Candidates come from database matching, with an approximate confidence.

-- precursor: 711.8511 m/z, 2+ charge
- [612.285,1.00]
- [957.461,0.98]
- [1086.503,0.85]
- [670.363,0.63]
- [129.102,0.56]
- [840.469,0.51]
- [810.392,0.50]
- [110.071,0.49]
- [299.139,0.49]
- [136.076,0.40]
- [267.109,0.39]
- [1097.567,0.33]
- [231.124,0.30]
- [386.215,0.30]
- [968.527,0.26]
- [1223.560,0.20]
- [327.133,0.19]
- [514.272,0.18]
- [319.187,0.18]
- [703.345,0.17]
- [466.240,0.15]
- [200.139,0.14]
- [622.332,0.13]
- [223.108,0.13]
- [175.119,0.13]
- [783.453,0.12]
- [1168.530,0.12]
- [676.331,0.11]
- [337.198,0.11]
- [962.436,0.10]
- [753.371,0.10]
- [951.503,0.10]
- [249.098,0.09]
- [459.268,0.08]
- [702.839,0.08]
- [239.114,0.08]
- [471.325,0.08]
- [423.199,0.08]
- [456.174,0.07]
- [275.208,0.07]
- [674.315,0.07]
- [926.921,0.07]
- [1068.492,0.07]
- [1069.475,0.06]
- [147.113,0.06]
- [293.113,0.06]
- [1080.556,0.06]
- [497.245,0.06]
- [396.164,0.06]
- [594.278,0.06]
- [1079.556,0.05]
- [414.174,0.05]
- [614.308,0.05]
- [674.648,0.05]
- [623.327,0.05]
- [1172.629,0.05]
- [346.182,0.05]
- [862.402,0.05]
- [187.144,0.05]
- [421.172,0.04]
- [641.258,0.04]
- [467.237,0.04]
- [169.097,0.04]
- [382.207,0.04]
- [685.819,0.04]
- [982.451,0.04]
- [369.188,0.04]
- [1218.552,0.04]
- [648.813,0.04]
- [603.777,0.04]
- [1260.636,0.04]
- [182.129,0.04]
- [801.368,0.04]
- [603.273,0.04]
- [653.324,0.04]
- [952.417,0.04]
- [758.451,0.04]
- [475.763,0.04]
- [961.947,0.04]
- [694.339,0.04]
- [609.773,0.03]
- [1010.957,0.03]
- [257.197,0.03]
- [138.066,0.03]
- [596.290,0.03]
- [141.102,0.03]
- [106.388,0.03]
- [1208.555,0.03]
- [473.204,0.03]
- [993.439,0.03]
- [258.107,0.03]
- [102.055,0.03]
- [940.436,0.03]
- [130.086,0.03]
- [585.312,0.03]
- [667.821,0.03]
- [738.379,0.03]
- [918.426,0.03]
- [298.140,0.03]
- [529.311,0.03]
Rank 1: AKHEFGMYLNGR, 99%
Elemental formula: C63H95N19O17S
Theoretical neutral mass: 1421.6874 Da
Error: +0.2 ppm
Share of listed intensity explained: 50%
Bond coverage: 11 of 11
From protein: DUF1015 domain-containing protein (Amuc_0704, B2UQ06)
Position in protein: 295-306
Protein's organism: Akkermansia muciniphila
Stretches of unproven order: none
Annotation: {"102.06": "imm(E)", "110.07": "imm(H)", "136.08": "imm(Y)", "175.12": "y1", "182.13": "b2-H2O", "200.14": "b2", "239.11": "internal-HE-CO", "249.10": "internal-HE-H2O", "267.11": "internal-HE", "319.19": "b3-H2O", "337.20": "b3", "346.18": "y3", "396.16": "internal-HEF-H2O", "414.17": "internal-HEF", "459.27": "y4", "466.24": "b4", "596.29": "b10²⁺", "603.78": "y10-NH3²⁺", "612.29": "y10²⁺", "622.33": "y5", "667.82": "y11-NH3²⁺", "676.33": "y11²⁺", "702.84": "p-H2O²⁺", "753.37": "y6", "801.37": "b7", "810.39": "y7", "940.44": "y8-NH3", "957.46": "y8", "1068.49": "y9-H2O", "1069.48": "y9-NH3", "1086.50": "y9", "1223.56": "y10"}

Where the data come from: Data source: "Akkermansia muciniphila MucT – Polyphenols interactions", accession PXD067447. This one is from Akkermansia muciniphila ATCC BAA-835. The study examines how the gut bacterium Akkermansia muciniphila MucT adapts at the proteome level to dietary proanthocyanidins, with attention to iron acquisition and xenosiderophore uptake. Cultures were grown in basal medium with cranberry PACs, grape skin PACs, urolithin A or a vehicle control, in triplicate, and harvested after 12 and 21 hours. Sample conditions: strain: MucT (ATCC BAA-835); material: cells; medium: basal medium; treatment: vehicle control; time: 12 h. Digest: trypsin. Run on Orbitrap Exploris 480, fragmented with HCD.